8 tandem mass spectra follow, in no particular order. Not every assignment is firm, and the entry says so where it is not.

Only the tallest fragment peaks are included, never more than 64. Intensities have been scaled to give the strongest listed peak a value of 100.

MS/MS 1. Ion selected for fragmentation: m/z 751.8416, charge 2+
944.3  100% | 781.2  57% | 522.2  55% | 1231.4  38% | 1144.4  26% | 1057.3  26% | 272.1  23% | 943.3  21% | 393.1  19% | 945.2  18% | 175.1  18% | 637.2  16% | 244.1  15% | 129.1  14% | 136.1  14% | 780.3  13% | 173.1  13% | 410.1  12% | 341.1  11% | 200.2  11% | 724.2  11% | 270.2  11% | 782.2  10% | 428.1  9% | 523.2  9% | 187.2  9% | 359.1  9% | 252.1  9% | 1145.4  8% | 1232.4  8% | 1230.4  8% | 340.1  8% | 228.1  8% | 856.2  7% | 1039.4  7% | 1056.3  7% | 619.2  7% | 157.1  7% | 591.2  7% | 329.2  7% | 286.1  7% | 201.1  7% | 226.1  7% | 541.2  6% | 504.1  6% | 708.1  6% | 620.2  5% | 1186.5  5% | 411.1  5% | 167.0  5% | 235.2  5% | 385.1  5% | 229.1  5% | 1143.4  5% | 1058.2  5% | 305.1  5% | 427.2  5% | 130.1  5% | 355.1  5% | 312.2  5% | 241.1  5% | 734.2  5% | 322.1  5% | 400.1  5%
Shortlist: {"DGVSSIYGSN[Deamidated]EAFR": "99%"}
Modifications: deamidation on N10
Share of listed intensity explained: 69%
Ions assigned: 175.1 (y1); 322.1 (y2); 393.1 (y3); 522.2 (y4); 637.2 (y5); 724.2 (y6); 781.2 (y7); 944.3 (y8); 1057.3 (y9); 1144.4 (y10); 1231.4 (y11); 173.1 (b2); 272.1 (b3); 359.1 (b4); 157.1 (y1-H2O); 305.1 (y2-NH3); 504.1 (y4-H2O); 619.2 (y5-H2O); 1039.4 (y9-H2O); 341.1 (b4-H2O); 428.1 (b5-H2O); 541.2 (b6-H2O); 244.1 (a3); 136.1 (imm(Y)); 523.2 (y4 13C); 782.2 (y7 13C); 945.2 (y8 13C); 1058.2 (y9 13C); 1145.4 (y10 13C); 1232.4 (y11 13C)

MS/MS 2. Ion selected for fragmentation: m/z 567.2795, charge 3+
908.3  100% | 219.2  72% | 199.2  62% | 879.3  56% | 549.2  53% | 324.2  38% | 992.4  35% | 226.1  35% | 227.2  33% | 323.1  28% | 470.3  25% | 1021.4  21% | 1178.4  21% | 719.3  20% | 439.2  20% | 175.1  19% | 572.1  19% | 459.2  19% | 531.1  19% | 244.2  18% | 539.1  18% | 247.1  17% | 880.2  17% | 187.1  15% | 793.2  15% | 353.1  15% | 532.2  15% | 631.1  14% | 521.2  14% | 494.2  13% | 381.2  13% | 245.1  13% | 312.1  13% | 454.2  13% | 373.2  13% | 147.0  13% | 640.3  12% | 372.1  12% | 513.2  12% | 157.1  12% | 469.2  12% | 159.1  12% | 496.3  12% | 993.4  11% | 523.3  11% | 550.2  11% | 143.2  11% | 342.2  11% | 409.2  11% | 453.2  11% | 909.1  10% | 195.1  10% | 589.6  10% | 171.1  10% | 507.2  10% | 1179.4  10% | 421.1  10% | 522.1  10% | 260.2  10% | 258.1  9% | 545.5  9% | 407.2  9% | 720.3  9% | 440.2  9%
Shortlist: {"FVSSTN[Deamidated]AIC[Carbamidomethyl]FLFHR": "99%"}
Modifications: deamidation on N6 and carbamidomethylation on C9
Share of listed intensity explained: 29%
Ions assigned: 175.1 (y1); 312.1 (y2); 459.2 (y3); 719.3 (y5); 879.3 (y6); 992.4 (y7); 1178.4 (y9); 589.6 (y9++); 640.3 (y10++); 247.1 (b2); 421.1 (b4); 219.2 (a2); 494.2 (a5); 720.3 (y5 13C); 880.2 (y6 13C); 993.4 (y7 13C); 1179.4 (y9 13C)

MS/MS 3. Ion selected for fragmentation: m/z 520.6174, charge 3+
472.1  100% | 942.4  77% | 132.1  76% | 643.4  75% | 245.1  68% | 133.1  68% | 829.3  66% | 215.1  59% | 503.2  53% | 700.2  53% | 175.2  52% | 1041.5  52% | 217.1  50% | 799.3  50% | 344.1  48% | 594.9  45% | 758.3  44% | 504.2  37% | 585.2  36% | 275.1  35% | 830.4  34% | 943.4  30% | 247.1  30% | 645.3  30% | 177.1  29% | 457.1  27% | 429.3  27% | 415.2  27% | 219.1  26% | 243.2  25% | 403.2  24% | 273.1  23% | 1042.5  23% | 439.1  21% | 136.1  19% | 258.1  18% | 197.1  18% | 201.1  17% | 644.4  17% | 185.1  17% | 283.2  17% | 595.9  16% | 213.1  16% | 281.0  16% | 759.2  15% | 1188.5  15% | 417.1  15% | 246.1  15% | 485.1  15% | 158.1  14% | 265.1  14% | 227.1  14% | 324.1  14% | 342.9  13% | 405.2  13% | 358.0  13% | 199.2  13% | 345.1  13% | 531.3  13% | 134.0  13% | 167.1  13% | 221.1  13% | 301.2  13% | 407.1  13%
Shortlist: {"NC[Carbamidomethyl]PFVIALNKIDR": "99%"}
Modifications: carbamidomethylation on C2
Share of listed intensity explained: 42%
Ions assigned: 175.2 (y1); 403.2 (y3); 531.3 (y4); 645.3 (y5); 758.3 (y6); 829.3 (y7); 415.2 (y7++); 942.4 (y8); 472.1 (y8++); 1041.5 (y9); 1188.5 (y10); 594.9 (y10++); 643.4 (y11++); 429.3 (y11+++); 275.1 (b2); 344.1 (a3); 759.2 (y6 13C); 830.4 (y7 13C); 943.4 (y8 13C); 1042.5 (y9 13C)

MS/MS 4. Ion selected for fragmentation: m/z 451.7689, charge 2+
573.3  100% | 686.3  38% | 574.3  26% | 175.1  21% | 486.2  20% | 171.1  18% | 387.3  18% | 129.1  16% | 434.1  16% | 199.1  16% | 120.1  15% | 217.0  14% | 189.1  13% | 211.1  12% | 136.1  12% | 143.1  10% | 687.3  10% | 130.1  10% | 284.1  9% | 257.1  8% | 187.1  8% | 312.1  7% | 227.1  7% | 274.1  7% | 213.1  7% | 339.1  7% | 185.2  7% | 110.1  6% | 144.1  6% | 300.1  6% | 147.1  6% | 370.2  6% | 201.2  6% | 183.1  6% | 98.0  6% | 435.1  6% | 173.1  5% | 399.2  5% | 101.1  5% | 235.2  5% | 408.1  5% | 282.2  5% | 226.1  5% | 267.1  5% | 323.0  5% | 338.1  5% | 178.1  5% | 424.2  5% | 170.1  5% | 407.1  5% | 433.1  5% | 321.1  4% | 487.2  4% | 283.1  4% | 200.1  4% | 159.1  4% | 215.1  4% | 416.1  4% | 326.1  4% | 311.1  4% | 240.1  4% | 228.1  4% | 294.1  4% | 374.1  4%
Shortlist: {"N[Deamidated]TISVLVR": "99%"}
Modifications: deamidation on N1
Share of listed intensity explained: 49%
Ions assigned: 175.1 (y1); 274.1 (y2); 387.3 (y3); 486.2 (y4); 573.3 (y5); 686.3 (y6); 217.0 (b2); 257.1 (y2-NH3); 370.2 (y3-NH3); 199.1 (b2-H2O); 312.1 (b3-H2O); 399.2 (b4-H2O); 189.1 (a2); 487.2 (y4 13C); 574.3 (y5 13C); 687.3 (y6 13C)

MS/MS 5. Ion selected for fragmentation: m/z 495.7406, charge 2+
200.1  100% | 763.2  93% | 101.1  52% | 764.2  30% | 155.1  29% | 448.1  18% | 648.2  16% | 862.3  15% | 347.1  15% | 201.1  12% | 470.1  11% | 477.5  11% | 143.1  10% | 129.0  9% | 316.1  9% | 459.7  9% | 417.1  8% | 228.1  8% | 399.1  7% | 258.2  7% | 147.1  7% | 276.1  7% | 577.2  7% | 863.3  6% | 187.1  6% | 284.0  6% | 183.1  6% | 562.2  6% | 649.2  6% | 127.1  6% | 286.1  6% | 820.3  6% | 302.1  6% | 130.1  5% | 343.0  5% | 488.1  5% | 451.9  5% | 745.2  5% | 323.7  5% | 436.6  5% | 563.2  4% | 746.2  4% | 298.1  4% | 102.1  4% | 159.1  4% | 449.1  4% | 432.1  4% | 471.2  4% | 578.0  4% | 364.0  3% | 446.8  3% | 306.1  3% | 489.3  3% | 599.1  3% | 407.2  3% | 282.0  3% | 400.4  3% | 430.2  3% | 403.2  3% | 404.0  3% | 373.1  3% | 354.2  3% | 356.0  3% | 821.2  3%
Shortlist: {"KVGN[Deamidated]DEAQ[Deamidated]K": "99%"}
Modifications: deamidation on N4 and deamidation on Q8
Share of listed intensity explained: 52%
Ions assigned: 147.1 (y1); 276.1 (y2); 347.1 (y3); 763.2 (y7); 862.3 (y8); 228.1 (b2); 129.0 (y1-H2O); 745.2 (y7-H2O); 101.1 (a1); 200.1 (a2); 764.2 (y7 13C); 863.3 (y8 13C)

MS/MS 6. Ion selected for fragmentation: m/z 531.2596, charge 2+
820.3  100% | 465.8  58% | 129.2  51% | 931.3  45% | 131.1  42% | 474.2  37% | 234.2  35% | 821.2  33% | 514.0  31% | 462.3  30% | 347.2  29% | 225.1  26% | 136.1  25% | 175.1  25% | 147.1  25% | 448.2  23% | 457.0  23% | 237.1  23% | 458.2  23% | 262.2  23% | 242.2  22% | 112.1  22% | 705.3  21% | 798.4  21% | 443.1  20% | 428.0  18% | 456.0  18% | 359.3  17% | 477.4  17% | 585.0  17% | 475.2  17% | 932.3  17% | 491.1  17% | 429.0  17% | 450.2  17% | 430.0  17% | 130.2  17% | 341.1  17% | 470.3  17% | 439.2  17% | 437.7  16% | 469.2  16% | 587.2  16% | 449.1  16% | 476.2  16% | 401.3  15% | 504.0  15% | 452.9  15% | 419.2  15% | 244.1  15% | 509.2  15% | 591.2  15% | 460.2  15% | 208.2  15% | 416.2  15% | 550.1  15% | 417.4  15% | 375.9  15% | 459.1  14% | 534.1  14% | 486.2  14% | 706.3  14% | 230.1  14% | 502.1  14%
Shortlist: {"IQNN[Deamidated]EDISK": "55%", "IQN[Deamidated]NEDISK": "40%"}
The doubt is over which residue is modified.
Ions assigned, taking the likeliest candidate: 147.1 (y1); 234.2 (y2); 347.2 (y3); 462.3 (y4); 591.2 (y5); 820.3 (y7); 242.2 (b2); 129.2 (y1-H2O); 225.1 (b2-NH3); 821.2 (y7 13C)

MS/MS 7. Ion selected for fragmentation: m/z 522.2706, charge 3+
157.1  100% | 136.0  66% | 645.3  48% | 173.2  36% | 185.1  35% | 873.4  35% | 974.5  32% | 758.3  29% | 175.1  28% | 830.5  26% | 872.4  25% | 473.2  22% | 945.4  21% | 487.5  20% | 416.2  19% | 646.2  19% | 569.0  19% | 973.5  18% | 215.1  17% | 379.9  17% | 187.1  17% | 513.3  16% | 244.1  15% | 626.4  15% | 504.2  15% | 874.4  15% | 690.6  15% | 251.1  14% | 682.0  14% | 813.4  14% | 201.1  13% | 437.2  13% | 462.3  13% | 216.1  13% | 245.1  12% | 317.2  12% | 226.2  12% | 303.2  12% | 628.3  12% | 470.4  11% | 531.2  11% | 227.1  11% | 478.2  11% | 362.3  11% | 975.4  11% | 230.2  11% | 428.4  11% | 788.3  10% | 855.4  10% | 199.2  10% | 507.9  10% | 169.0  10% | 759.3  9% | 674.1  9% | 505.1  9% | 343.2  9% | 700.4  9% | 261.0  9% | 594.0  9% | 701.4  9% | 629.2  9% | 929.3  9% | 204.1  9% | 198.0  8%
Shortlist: {"ALENYTN[Deamidated]INDIKR": "55%", "ALEN[Deamidated]YTNINDIKR": "25%", "ALENYTNIN[Deamidated]DIKR": "20%"}
The doubt is over which residue is modified.
Ions assigned, taking the likeliest candidate: 175.1 (y1); 303.2 (y2); 416.2 (y3); 531.2 (y4); 645.3 (y5); 758.3 (y6); 873.4 (y7); 437.2 (y7++); 974.5 (y8); 626.4 (y10++); 185.1 (b2); 513.3 (y4-H2O); 628.3 (y5-NH3); 157.1 (a2); 379.9 (y6++ or y9+++); 136.0 (imm(Y)); 646.2 (y5 13C); 759.3 (y6 13C); 874.4 (y7 13C); 975.4 (y8 13C)

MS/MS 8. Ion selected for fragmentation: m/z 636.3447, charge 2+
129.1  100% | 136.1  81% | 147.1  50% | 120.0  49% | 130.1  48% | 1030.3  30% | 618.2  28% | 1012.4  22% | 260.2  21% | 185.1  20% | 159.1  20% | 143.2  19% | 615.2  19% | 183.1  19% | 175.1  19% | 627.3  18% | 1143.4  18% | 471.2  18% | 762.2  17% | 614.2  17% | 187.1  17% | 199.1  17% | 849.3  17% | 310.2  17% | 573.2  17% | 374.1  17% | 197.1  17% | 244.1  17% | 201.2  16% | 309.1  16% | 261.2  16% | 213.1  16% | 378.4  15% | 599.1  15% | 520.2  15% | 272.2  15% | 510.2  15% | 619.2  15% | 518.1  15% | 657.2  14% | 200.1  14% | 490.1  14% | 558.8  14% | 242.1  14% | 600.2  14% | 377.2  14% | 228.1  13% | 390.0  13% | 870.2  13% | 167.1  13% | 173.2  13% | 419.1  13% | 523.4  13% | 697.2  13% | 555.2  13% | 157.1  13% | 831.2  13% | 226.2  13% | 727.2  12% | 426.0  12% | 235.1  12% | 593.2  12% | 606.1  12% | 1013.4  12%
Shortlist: {"KLC[Carbamidomethyl]NVFSYIK": "99%"}
Modifications: carbamidomethylation on C3
Share of listed intensity explained: 43%
Ions assigned: 147.1 (y1); 260.2 (y2); 510.2 (y4); 657.2 (y5); 870.2 (y7); 1030.3 (y8); 1143.4 (y9); 242.1 (b2); 615.2 (b5); 762.2 (b6); 849.3 (b7); 1012.4 (b8); 129.1 (y1-H2O); 831.2 (b7-H2O); 374.1 (a3); 627.3 (p-H2O++); 120.0 (imm(F)); 136.1 (imm(Y)); 1013.4 (b8 13C)

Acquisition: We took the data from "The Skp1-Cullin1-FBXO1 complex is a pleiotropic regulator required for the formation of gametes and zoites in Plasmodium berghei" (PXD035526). organism=Plasmodium berghei anka. Low-resolution MS/MS; allow 0.5 m/z on fragment masses.